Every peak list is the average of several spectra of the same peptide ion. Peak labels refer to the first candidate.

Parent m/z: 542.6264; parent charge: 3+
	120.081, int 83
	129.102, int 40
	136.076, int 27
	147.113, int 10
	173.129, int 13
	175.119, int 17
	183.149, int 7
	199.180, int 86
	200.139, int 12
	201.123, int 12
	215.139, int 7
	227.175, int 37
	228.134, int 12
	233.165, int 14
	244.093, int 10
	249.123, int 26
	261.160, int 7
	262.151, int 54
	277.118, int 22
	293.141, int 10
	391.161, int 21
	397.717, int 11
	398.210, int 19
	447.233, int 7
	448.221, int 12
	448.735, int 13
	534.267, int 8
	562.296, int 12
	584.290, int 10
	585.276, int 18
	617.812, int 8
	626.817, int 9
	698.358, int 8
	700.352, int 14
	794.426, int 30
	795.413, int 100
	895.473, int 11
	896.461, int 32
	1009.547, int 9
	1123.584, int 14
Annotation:
mz,ion
795.413,y7
199.180,a2
120.081,immonium F
262.151,y2
227.175,b2
896.461,y8
249.123,internal FE-CO
277.118,internal FE
391.161,internal FEN
398.210,y7 2+
585.276,y5
175.119,y1
1123.584,y10
233.165,internal LF-CO
700.352,y12 2+
448.735,y8 2+
200.139,internal NL-CO
562.296,y10 2+
448.221,y4
228.134,internal NL
293.141,y5 2+
244.093,internal EN
1009.547,y9
626.817,y11 2+
617.812,y11-H2O 2+
534.267,internal PLHAN[Deamidated]
698.358,y6
261.160,internal LF
215.139,internal LT
Matches:
  ILFENLTPLHAN[Deamidated]SR, almost certain, 99%
Chemical formula: C73H116N20O22 | Protein: Transcription termination factor Rho (rho, P0AG30)

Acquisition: The analysed material came from Escherichia coli. Precursors were fragmented using HCD.